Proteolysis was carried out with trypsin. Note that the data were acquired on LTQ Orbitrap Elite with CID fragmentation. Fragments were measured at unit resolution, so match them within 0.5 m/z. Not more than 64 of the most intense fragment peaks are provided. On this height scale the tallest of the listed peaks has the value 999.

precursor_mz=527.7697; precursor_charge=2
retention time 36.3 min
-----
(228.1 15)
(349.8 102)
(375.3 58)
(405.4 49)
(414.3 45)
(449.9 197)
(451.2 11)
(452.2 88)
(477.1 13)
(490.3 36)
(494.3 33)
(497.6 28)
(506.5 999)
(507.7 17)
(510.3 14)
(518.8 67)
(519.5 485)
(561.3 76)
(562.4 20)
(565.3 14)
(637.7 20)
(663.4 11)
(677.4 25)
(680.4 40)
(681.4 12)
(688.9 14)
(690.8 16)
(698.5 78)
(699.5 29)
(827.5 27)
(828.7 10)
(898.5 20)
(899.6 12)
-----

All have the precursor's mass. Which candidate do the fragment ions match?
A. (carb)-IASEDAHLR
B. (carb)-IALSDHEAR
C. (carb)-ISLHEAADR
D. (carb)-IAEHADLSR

Answer: D
Tally of matched b and y ions: 5 for A, 8 for B, 6 for C and 13 for D.

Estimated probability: 0.85
Annotation: y6²⁺ 349.8, y3 375.3, y7-H2O²⁺ 405.4, y7²⁺ 414.3, y8²⁺ 449.9, y4 490.3, b4 494.3, parent-H2O²⁺ 518.8, y5 561.3, y5+i 562.4, b5 565.3, y6 698.5, y6+i 699.5, y7 827.5, y8 898.5, y8+i 899.6